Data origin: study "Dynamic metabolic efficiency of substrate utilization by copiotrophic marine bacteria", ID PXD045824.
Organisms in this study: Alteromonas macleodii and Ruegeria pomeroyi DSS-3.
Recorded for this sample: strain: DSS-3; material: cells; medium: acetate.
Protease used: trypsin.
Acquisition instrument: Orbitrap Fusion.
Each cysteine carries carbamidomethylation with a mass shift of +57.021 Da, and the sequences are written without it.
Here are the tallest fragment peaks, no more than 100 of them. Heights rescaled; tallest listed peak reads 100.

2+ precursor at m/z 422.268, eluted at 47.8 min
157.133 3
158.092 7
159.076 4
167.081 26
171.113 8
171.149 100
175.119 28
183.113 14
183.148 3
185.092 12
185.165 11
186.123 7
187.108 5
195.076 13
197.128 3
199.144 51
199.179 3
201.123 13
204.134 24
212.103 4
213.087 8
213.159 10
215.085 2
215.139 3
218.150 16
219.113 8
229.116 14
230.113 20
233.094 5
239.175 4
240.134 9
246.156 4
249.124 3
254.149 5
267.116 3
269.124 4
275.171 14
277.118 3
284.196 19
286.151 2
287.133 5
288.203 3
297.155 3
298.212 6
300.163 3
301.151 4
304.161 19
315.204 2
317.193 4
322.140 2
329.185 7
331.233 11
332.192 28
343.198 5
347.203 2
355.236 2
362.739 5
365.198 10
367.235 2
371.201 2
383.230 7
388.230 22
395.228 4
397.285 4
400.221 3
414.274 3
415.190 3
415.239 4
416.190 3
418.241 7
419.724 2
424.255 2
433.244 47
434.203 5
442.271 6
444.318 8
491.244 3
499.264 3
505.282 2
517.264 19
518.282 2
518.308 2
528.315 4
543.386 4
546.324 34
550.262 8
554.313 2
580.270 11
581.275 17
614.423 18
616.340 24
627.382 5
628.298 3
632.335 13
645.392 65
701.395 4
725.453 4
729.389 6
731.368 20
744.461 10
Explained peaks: 171.149 is a2; 186.123 is y2-H2O; 187.108 is y2-NH3; 199.144 is b2; 204.134 is y2; 212.103 is internal-TGA-H2O; 230.113 is internal-TGA; 275.171 is y3; 287.133 is internal-TGAG; 298.212 is b3; 332.192 is y4; 343.198 is internal-LTGA; 433.244 is y5; 528.315 is y6-H2O; 546.324 is y6; 627.382 is y7-H2O; 645.392 is y7; 744.461 is y8
Peptide call: VVVLTGAGK
Estimated confidence: 0.99
Modified residues: none | Theoretical neutral mass: 842.5226 Da | Matched intensity: 42% | Bond coverage: 7 of 8 | Protein: Enoyl-CoA hydratase/isomerase family protein (SPO2787, Q5LPR2) | Position in protein: 51-59 | Organism: Ruegeria pomeroyi
Probably mixed in: IPDVATAR/2 at m/z 421.74, with 175.119 is y1; 246.156 is y2; 347.203 is y3; 418.241 is y4; 632.335 is y6; 729.389 is y7